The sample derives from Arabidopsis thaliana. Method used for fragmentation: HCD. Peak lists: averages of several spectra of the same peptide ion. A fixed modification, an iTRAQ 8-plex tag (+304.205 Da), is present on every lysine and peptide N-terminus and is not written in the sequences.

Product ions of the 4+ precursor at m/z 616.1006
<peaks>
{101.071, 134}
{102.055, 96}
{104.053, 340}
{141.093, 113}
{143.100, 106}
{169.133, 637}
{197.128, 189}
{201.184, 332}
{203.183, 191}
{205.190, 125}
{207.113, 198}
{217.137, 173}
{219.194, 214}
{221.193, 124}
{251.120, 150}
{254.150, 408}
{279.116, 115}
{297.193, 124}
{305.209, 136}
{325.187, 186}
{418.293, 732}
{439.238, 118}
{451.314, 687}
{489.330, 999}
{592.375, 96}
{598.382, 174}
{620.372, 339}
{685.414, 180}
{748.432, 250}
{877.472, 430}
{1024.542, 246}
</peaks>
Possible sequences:
* LAMQEFMILPVGAASFK: 0.99
Calculated mass: 2460.3734 Da
Bond coverage: 9 of 16
Protein: Bifunctional enolase 2/transcriptional activator (ENO2, P25696)
Residues: 168-184
Organism: Arabidopsis thaliana
Order taken from the database: M7-A14
Fragment annotation: 101.07 immonium Q, 102.06 immonium E, 104.05 immonium M, 169.13 int PV-CO, 197.13 int PV, 251.12 int FM-CO, 254.15 int PVG, 279.12 int FM, 305.21 cleaved tag, 325.19 int PVGA, 418.29 b1, 451.31 y1, 489.33 b2, 592.38 a3, 598.38 y2, 620.37 b3, 685.41 y3, 748.43 b4, 877.47 b5, 1024.54 b6